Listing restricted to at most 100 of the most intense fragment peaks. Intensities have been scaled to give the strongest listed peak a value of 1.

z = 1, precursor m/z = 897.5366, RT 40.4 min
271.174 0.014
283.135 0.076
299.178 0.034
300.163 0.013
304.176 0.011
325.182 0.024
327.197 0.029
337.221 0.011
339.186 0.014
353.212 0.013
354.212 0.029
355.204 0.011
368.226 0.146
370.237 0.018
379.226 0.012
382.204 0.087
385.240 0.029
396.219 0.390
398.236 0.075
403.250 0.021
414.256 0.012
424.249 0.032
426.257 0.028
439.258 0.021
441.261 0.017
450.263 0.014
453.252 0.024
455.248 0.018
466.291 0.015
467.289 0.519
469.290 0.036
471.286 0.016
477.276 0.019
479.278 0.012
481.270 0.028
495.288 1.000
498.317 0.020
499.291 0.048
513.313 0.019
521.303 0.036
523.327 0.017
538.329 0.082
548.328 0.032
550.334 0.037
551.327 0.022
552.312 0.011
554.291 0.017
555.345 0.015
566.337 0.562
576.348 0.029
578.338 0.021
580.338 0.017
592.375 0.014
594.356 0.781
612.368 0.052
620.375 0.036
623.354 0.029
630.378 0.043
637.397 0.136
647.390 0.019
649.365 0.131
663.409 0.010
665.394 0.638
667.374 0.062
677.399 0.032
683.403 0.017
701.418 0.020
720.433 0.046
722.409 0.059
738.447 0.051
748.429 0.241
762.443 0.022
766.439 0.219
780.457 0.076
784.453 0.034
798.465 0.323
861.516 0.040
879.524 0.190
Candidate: VPAGGLVATL
Est. probability: 0.99
Chemical formula: C41H72N10O12; Mass error: -4.2 ppm; Explained intensity: 71%; Bond coverage: 9 of 9; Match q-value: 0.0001; Measured neutral mass: 896.529 Da
Assigned peaks: b6 (495.288), b7 (594.356), b8 (665.394), a6 (467.289), int PAGGL (396.219), y9 (798.465), b9-H2O (748.429), b9 (766.439), prec-H2O (879.524), a8 (637.397), b5 (382.204), int PAGG (283.135), y9-H2O (780.457), y7-H2O (612.368), a9 (738.447), y7 (630.378), y4-H2O (385.240), b7-H2O (576.348), int GGLV (327.197), a5 (354.212), b4 (325.182), y4 (403.250), y8 (701.418), y5-H2O (498.317), b6-H2O (477.276), b8-H2O (647.390), y8-H2O (683.403), y6-H2O (555.345)

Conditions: Organism(s): Homo sapiens. The sample: material: pleural effusion cells; clinical group: epithelioid malignant pleural mesothelioma; extract: HLA class I peptides (W6/32 immunoprecipitation). The peptides went into the measurement without being digested by a protease. Acquisition was done on Bruker Daltonics timsTOF series.